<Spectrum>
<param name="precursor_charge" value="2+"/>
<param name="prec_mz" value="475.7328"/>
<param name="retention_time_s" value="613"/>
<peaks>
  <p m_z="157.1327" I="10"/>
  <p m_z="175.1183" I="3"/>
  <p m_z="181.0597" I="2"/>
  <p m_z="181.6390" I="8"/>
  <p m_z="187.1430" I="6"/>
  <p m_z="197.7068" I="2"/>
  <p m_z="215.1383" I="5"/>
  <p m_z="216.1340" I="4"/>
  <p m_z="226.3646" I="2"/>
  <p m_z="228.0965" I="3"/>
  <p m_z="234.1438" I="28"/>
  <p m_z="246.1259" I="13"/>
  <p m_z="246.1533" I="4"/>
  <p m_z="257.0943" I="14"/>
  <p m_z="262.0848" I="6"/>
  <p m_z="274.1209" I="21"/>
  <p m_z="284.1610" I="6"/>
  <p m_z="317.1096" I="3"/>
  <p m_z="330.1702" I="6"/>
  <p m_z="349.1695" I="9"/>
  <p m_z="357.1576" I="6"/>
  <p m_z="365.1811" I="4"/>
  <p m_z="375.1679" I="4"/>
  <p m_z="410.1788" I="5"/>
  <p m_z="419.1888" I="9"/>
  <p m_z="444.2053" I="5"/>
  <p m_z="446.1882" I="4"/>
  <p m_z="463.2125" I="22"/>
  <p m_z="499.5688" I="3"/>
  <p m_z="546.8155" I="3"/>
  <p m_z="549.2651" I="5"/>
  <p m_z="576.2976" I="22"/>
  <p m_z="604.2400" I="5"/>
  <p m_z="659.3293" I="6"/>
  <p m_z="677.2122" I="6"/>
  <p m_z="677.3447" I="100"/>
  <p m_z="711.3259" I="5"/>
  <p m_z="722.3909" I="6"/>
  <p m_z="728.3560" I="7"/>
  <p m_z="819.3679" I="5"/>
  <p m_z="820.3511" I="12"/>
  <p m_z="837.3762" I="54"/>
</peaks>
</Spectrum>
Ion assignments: y2 +SK = 234.1438; y3 +D = 349.1695; y4 +N = 463.2125; y5 +L = 576.2976; y6 +T = 677.3447; y7 +C(cam) = 837.3762; y7(2+) = 419.1888; b2 +LC(cam) = 274.1209; b3 +T = 375.1679; y2-H2O = 216.1340; y4-NH3 = 446.1882; y6-H2O = 659.3293; y6-H2O(2+) = 330.1702; y7-H2O = 819.3679; y7-NH3 = 820.3511; b3-H2O = 357.1576; a2 = 246.1259; internal TL-CO = 187.1430; internal TL = 215.1383; internal C(cam)T = 262.0848; internal NDS = 317.1096; internal TLND = 444.2053
ID: LC(cam)TLNDSK
Probability: 99%
Could also be: none close
PTMs: carbamidomethylation on C2
Elemental formula: C38H67N11O15S
Calculated mass: 949.4539 Da
Precursor mass error: -3.0 ppm
Explained intensity: 77%
Backbone bonds with an ion: 6 of 7
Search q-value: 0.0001
Organism: Saccharomyces cerevisiae
Residues whose order the peaks leave open: S7-K8

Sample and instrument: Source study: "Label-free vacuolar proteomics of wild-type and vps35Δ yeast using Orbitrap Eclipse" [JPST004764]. The sample analysed here came from Saccharomyces cerevisiae. The sample: strain: BY4741; material: isolated vacuoles; genotype: vps35 deletion; time: stationary phase. The protease here was trypsin. MS instrument: Orbitrap Eclipse | fragmentation: HCD.